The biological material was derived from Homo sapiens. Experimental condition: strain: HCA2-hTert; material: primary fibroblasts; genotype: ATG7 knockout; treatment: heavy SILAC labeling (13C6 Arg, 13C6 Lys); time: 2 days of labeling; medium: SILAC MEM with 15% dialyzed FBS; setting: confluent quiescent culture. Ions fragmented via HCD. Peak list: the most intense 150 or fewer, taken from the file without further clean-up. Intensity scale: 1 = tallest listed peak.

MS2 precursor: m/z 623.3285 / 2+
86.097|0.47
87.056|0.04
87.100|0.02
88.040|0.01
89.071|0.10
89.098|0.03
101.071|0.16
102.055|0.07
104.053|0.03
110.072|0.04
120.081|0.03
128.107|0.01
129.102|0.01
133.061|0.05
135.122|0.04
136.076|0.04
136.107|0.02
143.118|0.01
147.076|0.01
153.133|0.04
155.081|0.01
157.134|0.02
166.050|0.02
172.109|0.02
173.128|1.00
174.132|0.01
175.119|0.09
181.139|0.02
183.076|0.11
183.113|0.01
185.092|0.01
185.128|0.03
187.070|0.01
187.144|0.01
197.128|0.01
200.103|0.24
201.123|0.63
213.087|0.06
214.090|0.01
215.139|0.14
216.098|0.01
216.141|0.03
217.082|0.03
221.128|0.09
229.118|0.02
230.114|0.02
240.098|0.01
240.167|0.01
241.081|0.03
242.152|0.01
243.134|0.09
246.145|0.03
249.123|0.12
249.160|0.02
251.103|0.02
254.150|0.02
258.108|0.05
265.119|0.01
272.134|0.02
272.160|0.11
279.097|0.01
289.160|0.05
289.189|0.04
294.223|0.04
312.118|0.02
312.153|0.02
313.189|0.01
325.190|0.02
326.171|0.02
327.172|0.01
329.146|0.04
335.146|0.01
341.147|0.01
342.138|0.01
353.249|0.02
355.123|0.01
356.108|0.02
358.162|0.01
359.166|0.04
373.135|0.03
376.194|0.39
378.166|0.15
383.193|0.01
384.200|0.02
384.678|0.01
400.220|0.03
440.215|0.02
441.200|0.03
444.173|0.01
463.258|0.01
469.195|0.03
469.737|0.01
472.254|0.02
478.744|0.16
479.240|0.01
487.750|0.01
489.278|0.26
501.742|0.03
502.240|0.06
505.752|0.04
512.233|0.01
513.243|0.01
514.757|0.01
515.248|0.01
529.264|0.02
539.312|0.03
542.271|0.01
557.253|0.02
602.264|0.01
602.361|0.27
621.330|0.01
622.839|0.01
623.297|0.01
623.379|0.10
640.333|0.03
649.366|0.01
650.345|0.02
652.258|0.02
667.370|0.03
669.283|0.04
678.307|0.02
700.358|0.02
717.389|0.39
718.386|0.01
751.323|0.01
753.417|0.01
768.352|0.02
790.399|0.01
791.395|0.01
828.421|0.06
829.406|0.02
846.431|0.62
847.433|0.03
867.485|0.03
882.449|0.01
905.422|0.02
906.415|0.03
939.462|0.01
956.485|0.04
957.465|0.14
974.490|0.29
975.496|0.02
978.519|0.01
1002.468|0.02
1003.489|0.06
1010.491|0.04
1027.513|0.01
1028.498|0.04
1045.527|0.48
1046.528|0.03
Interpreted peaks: 175.119: y1 +R, 289.160: y2 +N, 376.194: y3 +S, 489.278: y4 +I, 602.361: y5 +L, 717.389: y6 +D, 846.431: y7 +E, 974.490: y8 +Q, 487.750: y8++, 1045.527: y9 +A, 201.123: b2 +SL, 272.160: b3 +A, 400.220: b4 +Q, 529.264: b5 +E, 272.134: y2-NH3, 359.166: y3-NH3, 472.254: y4-NH3, 700.358: y6-NH3, 828.421: y7-H2O, 829.406: y7-NH3, 956.485: y8-H2O, 957.465: y8-NH3, 478.744: y8-H2O++, 1027.513: y9-H2O, 1028.498: y9-NH3, 514.757: y9-NH3++, 183.113: b2-H2O, 254.150: b3-H2O, 383.193: b4-NH3, 512.233: b5-NH3, 173.128: a2, 157.134: internal LA-CO, 172.109: internal AQ-CO, 185.128: internal LA, 200.103: internal AQ, 229.118: internal DL, 230.114: internal QE-CO, 240.098: internal QE-H2O, 258.108: internal QE, 313.189: internal LAQ, 329.146: internal AQE, 355.123: internal QED-H2O, 358.162: internal EDL, 373.135: internal QED, 444.173: internal AQED, 86.097: immonium L/I, 87.056: immonium N, 88.040: immonium D, 101.071: immonium Q, 102.055: immonium E, 87.100: immonium L/I isotope, 174.132: a2 isotope, 718.386: y6 isotope, 847.433: y7 isotope, 975.496: y8 isotope, 1046.528: y9 isotope
Sequences that fit:
  SLAQEDLISNR [99%]
Modifications: none | Theoretical neutral mass: 1244.6361 Da | Explained intensity: 71% | Bonds covered: 9 of 10 | Protein: Early endosome antigen 1 (EEA1, Q15075) | Protein positions: 1057-1067 | Organism: Homo sapiens